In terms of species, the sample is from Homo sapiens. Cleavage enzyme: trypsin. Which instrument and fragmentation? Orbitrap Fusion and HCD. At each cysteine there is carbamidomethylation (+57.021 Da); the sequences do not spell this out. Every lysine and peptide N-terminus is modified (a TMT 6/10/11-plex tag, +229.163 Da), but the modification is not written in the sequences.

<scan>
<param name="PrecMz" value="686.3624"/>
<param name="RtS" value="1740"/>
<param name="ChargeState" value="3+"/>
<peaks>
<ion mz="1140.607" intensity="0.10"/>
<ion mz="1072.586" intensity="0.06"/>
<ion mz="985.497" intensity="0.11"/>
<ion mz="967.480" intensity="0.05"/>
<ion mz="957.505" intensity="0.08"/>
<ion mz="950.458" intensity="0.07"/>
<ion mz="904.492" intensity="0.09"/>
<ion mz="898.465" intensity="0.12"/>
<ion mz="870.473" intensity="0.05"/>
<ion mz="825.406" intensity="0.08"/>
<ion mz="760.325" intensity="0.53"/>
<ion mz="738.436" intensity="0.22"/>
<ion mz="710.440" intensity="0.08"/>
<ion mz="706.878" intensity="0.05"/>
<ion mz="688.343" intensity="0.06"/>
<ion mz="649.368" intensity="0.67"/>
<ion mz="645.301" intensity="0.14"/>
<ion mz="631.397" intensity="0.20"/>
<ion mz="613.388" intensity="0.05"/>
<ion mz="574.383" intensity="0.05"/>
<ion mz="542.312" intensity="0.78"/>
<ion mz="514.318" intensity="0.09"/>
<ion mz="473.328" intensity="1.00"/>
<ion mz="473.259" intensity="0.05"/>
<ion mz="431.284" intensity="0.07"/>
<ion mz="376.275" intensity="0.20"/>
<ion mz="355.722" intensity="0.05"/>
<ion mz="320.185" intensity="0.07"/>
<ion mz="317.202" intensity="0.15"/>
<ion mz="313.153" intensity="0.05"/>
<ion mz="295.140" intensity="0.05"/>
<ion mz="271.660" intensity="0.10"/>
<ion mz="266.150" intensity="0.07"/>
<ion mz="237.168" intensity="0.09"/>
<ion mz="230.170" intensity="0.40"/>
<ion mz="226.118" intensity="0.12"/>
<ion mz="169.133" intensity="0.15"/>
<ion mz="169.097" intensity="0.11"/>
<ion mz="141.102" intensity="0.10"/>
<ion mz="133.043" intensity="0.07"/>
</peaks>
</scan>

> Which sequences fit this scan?
SPQPVCSPAGSEGTPK [0.99]

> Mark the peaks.
y1 (376.275), y2 (473.328), y2++ (237.168), y4 (631.397), y7 (904.492), y9 (1072.586), b1 (317.202), b3 (542.312), b5 (738.436), b6 (898.465), b7 (985.497), y4-H2O (613.388), b7-H2O (967.480), a3 (514.318), a5 (710.440), a6 (870.473), a7 (957.505), int(PA-CO) (141.102), int(PA) (169.097), int(PQ) (226.118), imm. C(cam) (133.043), cleaved tag (230.170)